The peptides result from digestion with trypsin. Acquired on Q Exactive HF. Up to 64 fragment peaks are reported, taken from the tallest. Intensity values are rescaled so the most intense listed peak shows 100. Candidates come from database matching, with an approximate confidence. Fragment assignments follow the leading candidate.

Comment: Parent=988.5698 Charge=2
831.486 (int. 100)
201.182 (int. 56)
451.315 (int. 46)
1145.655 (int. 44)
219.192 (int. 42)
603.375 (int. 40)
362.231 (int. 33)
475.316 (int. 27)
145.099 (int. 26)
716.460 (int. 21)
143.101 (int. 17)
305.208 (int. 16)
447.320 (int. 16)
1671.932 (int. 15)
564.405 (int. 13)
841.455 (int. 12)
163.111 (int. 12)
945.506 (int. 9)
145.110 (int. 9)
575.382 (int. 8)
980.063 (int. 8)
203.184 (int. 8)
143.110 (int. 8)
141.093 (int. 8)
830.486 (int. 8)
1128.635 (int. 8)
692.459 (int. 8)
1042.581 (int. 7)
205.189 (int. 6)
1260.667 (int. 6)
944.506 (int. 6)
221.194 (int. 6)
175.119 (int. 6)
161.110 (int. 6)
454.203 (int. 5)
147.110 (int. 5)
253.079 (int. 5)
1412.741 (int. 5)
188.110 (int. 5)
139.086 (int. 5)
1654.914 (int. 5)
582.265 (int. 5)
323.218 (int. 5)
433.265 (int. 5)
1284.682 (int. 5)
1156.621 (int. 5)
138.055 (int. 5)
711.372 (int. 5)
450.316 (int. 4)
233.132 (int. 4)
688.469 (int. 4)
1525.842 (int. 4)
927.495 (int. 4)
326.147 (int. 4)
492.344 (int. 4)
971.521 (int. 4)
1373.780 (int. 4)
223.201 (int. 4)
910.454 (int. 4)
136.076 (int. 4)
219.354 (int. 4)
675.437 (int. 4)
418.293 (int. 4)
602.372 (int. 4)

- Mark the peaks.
  451.32 = y1 +K(+304.21), 564.41 = y2 +L, 692.46 = y3 +Q, 1145.66 = y7, 1260.67 = y8 +D, 1373.78 = y9 +L, 362.23 = b1 +(+304.21)-G, 475.32 = b2 +L, 603.38 = b3 +Q, 716.46 = b4 +L, 831.49 = b5 +D, 1042.58 = b7 +PN, 1156.62 = b8 +N, 1284.68 = b9 +Q, 1412.74 = b10 +Q, 1525.84 = b11 +L, 675.44 = y3-NH3, 1128.64 = y7-NH3, 447.32 = a2, 575.38 = a3, 688.47 = a4, 980.06 = precursor-NH3^2, 326.15 = internal PNN, 454.20 = internal PNNQ, 582.27 = internal PNNQQ

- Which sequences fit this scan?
    (+304.21)-GLQLDPNNQQLK(+304.21) [0.99]

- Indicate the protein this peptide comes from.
  Putative stress-induced-phosphoprotein 1 (C7M84_005986, A0A423TG20), residues 102 to 113.

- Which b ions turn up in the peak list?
  b1, b2, b3, b4, b5, b7, b8, b9, b10 and b11.

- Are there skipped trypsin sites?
  No, none.

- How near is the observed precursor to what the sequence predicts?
  Theoretical m/z 988.5729; mass error -3.1 ppm.